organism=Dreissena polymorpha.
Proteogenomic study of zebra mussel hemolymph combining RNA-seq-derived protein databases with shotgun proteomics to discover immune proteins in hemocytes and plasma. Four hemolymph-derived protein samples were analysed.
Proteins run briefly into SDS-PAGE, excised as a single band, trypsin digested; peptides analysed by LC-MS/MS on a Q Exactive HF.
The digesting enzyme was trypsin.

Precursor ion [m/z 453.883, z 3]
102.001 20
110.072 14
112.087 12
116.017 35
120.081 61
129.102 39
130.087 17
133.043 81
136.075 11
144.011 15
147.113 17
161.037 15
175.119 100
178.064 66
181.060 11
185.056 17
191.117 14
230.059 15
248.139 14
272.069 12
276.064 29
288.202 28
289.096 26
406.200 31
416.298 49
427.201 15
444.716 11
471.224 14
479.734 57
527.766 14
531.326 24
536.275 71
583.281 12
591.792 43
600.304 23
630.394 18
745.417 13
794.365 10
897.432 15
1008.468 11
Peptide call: C[Carbamidomethyl]QLFNNRHDR
Conf.: very high, 99%
Next best: none found
Modified residues: carbamidomethylation on C1
Chemical formula: C55H86N22O17S
Monoisotopic mass: 1358.6262 Da
Bond coverage: 6 of 9
Source protein: Glycogen [starch] synthase (DPMN_010027, A0A9D4N0R5)
Taxon: Dreissena polymorpha
Measured neutral mass: 1358.627 Da
Order not fixed by the main ion series: N5-R7, H8-D9
Marked peaks:
102.001 20 ?
110.072 14 imm(H)
112.087 12 imm(R-NH3)
116.017 35 ?
120.081 61 imm(F)
129.102 39 ?
130.087 17 ?
133.043 81 a1
136.075 11 ?
144.011 15 ?
147.113 17 ?
161.037 15 ?
175.119 100 y1
178.064 66 ?
181.060 11 ?
185.056 17 ?
191.117 14 ?
230.059 15 ?
248.139 14 ?
272.069 12 b2-NH3
276.064 29 ?
288.202 28 ?
289.096 26 b2
406.200 31 y6^2+
416.298 49 ?
427.201 15 y3
444.716 11 ?
471.224 14 y7-NH3^2+
479.734 57 y7^2+
527.766 14 y8-NH3^2+
531.326 24 ?
536.275 71 y8^2+
583.281 12 ?
591.792 43 y9-NH3^2+
600.304 23 y9^2+
630.394 18 ?
745.417 13 ?
794.365 10 y6-NH3
897.432 15 ?
1008.468 11 ?
Apparently also in the isolation window: C[Carbamidomethyl]DVDIRK, charge 2, m/z 453.23; its peaks: y1 147.113, b2 276.064, y3 416.298, y4 531.326, y5 630.394, y6 745.417